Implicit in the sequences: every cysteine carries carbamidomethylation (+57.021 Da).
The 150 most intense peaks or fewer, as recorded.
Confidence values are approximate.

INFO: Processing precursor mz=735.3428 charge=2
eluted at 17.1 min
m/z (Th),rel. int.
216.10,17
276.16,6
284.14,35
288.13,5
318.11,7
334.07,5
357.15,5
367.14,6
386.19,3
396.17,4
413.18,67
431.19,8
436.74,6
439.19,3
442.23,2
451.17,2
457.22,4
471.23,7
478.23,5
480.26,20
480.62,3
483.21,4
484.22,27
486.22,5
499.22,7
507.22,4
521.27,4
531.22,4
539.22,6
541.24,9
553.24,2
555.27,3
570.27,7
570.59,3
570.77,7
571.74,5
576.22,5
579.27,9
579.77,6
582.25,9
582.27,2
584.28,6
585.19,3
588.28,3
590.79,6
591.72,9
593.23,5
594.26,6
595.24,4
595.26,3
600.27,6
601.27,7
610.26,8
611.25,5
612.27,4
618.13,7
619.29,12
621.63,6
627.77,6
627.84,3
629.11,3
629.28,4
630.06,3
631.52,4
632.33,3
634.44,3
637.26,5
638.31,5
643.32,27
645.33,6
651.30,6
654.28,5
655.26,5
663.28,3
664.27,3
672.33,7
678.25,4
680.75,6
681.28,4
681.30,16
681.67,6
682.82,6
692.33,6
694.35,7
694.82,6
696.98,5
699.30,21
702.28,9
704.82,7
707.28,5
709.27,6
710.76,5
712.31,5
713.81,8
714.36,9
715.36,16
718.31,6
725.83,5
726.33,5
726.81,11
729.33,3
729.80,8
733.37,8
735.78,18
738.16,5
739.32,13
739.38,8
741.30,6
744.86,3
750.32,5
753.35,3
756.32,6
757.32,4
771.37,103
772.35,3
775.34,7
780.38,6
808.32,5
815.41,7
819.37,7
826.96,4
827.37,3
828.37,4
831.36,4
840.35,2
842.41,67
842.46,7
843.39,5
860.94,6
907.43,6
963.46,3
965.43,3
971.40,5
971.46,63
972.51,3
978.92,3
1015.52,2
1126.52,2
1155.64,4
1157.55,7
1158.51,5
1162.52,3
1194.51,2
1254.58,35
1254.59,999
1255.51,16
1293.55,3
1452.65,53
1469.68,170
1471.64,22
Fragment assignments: 216.10 b2; 276.16 y2; 284.14 int(PW); 386.19 y7^2; 413.18 int(PWE); 439.19 int(AYGF); 471.23 a4; 480.26 y4; 484.22 int(PWEA); 499.22 b4; 541.24 int(QPWE); 570.27 y10-H2O^2; 570.77 y10-H2O^2 isotope; 579.27 y10^2; 579.77 y10^2 isotope; 610.26 b5-H2O; 611.25 b5-NH3; 619.29 y11-NH3^2; 643.32 y5; 681.30 b6-H2O; 682.82 y12-H2O^2; 699.30 b6; 714.36 y6; 756.32 b7; 757.32 b7 isotope; 771.37 y7; 827.37 b8; 842.41 y8; 971.46 y9; 1157.55 y10; 1194.51 b11; 1254.59 y11; 1469.68 prec
Shortlist:
* SQPWEAGAYGFTR (99%)
Modified residues: none
Monoisotopic mass: 1468.6735 Da
Mass error: -1.7 ppm
Cleavages seen: 9 of 12

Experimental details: Derived from Akkermansia muciniphila ATCC BAA-835. The sample: strain: ATCC BAA-835; treatment: monoculture; medium: BHI base medium; material: cell pellet; time: 24 h. Proteins were subjected to digestion with trypsin. Source instrument: timsTOF Pro.